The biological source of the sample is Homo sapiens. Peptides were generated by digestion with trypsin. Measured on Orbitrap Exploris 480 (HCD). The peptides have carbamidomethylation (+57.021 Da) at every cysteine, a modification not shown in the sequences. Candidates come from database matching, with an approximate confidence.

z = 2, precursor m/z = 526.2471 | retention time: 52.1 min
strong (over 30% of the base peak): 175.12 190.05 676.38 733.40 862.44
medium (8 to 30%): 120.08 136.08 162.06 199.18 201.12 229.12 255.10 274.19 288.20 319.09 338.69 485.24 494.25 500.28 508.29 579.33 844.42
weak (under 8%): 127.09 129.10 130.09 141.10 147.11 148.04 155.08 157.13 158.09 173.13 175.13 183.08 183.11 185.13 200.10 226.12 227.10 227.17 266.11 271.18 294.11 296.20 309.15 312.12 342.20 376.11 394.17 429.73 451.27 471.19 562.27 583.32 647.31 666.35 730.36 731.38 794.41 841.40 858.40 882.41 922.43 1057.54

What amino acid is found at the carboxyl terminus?
R, arginine.

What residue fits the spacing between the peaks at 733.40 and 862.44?
With a residue mass of 129.04, glutamate (E) matches the gap of 129.04.

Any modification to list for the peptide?
Yes, namely acetylation on the N-terminus and oxidation on M1.

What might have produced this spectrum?
(ac)-M(ox)EGPAGYLR 99%

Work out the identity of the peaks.
int(GP-CO)	127.09
imm(Y)	136.08
int(GP)	155.08
y1-NH3	158.09
a1	162.06
y1	175.12
b1	190.05
int(GPA)	226.12
b2-CH4SO	255.10
y2-NH3	271.18
y2	288.20
b3-CH4SO	312.12
b2	319.09
y6^2+	338.69
b3	376.11
y3	451.27
p-CH4SO^2+	494.25
y4	508.29
y5	579.33
y6	676.38
y7	733.40
y8-H2O	844.42
y8	862.44